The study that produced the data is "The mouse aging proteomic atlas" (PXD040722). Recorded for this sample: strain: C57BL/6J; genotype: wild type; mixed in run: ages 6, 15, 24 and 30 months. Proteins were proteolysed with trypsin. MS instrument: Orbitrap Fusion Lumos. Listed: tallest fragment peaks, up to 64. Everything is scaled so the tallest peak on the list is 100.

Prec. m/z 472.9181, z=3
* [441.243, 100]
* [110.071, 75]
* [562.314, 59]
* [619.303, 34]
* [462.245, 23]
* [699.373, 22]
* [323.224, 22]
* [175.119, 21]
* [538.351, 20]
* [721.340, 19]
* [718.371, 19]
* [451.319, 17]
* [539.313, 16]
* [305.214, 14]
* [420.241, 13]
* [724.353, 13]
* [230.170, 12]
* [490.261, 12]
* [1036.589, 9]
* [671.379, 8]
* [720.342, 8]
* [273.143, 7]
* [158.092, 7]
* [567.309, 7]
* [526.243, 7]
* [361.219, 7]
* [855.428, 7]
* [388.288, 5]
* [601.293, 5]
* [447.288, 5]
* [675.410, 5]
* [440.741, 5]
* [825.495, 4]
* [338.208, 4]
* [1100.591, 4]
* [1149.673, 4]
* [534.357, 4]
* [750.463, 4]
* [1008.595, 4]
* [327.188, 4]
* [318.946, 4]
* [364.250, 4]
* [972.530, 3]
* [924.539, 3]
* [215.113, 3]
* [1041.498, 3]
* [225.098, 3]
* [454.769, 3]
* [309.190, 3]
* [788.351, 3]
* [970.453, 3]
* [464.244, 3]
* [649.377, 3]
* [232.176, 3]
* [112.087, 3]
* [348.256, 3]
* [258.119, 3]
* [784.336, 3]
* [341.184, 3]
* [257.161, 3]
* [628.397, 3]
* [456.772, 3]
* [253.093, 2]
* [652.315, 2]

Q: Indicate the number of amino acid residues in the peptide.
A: It contains 10 residues.

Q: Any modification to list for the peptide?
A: Yes, report a TMTpro tag on the N-terminus.

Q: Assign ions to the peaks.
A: 175.12 y1 +R | 361.22 y3 +SV | 490.26 y4 +E | 619.30 y5 +E | 718.37 y6 +V | 855.43 y7 +H | 970.45 y8 +D | 1041.50 y9 +A | 447.29 b2 +(+304.21)-AA | 562.31 b3 +D | 699.37 b4 +H | 464.24 b6 2+ +VE | 158.09 y1-NH3 | 257.16 y2-NH3 | 601.29 y5-H2O | 341.18 b4-H2O 2+ | 348.26 a1 | 671.38 a4 | 225.10 DH-CO internal | 253.09 DH internal | 110.07 immonium H | 112.09 immonium R-NH3 | 305.21 cleaved tag

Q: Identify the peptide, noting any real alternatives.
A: (+304.21)-AADHVEESVR
Confidence in the match: 99%

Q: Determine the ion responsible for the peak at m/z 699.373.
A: m/z 699.373 is identified as b4, representing the first 4 residues (AADH), charge 1+.

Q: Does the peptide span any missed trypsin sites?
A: Zero.